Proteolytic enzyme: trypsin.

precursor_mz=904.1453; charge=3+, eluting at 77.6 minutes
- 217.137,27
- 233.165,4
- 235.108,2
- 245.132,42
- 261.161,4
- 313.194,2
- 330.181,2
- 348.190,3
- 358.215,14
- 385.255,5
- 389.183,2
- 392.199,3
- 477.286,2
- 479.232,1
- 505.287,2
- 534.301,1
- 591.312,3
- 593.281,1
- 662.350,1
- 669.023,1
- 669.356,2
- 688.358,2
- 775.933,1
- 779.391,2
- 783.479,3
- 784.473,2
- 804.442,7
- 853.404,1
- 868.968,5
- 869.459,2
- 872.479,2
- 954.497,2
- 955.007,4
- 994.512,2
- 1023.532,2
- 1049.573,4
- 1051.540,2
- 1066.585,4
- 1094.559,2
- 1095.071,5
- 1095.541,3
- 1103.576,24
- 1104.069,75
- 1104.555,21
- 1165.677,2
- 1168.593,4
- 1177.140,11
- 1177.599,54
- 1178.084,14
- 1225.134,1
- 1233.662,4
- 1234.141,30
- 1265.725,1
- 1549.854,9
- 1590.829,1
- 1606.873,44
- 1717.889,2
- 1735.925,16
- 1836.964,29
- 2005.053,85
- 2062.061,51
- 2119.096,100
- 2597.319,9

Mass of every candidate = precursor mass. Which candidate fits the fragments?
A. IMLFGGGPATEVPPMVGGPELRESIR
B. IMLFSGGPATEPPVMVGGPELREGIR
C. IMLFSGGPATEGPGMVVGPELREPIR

Candidate C.

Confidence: highly likely
Ions assigned: 217.137 [a2+], 233.165 [int(LF-CO)], 235.108 [int(FS)], 245.132 [b2+], 261.161 [int(LF)], 330.181 [int(LFS-H2O)], 348.190 [int(LFS)], 358.215 [b3+], 385.255 [y3+], 392.199 [int(MLF)], 477.286 [a4+], 479.232 [int(MLFS)], 505.287 [b4+], 688.358 [b7-H2O+], 783.479 [y6+], 954.497 [y18++], 994.512 [y19-NH3++], 1049.573 [y9-NH3+], 1051.540 [y21-NH3++], 1066.585 [y9+], 1094.559 [y22-H2O++], 1095.071 [y22-NH3++], 1103.576 [y22++], 1104.555 [b11+], 1165.677 [y10+], 1168.593 [y23-NH3++], 1225.134 [y24-NH3++], 1233.662 [y24++], 1549.854 [y14+], 1606.873 [y15+], 1717.889 [y16-H2O+], 1735.925 [y16+], 1836.964 [y17+], 2005.053 [y19+], 2062.061 [y20+], 2119.096 [y21+], 2597.319 [y25+]